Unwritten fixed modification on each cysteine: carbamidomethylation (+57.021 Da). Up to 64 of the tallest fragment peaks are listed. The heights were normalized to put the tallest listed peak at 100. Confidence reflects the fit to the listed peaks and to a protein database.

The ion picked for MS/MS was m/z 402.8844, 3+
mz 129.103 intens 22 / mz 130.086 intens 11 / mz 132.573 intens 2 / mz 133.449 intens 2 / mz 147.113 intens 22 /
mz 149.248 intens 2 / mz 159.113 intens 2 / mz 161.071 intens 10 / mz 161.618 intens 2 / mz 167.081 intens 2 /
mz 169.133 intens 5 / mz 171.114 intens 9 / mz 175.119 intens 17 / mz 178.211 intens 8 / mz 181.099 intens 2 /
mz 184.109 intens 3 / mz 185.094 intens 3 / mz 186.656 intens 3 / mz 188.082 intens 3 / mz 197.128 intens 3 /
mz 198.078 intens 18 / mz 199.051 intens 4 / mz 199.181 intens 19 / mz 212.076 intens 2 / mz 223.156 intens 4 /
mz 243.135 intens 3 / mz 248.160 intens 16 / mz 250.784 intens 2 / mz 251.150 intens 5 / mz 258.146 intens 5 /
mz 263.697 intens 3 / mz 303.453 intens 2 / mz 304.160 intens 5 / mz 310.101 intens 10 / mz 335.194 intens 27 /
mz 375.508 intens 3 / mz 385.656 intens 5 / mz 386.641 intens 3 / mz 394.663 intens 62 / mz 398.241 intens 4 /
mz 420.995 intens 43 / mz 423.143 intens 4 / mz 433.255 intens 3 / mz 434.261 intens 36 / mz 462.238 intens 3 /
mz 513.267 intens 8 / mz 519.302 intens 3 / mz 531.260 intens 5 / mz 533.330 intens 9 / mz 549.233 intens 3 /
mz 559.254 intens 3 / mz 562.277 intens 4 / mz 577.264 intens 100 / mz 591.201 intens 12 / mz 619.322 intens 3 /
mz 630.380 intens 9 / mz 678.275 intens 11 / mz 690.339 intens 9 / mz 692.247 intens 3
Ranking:
  KVSM[Oxidation]DPVVSTK	almost certain, 99%
Share of listed intensity explained: 45%
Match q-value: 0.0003
Source protein: Activator of 90 kDa heat shock protein ATPase homolog 1 (LOC113505311, A0A7E5WT38)
Position in protein: 190-200
Taxon: Trichoplusia ni
Neutral mass: 1205.631 Da
Order taken from the database: K1-M4
Explained peaks: b5 at 577.26, y4 at 434.26, y3 at 335.19, y1 at 147.11, y1-18 at 129.10, y2 at 248.16, y1-17 at 130.09, y5 at 533.33, y6 at 630.38, b5-64 at 513.27, y10-17^2+ at 531.26, b4-64 at 398.24, b4 at 462.24, b5-18 at 559.25

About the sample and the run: Species in the dataset: Spodoptera frugiperda and Trichoplusia ni. Sample details: strain: High Five; material: cells; extract: tryptic peptides, high pH reversed-phase prefractionated; method: MaxQuant Andromeda peak list, HCD FTMS. Digested with trypsin. Fragment m/z values are singly charged equivalents where a charge could be assigned, and as recorded otherwise.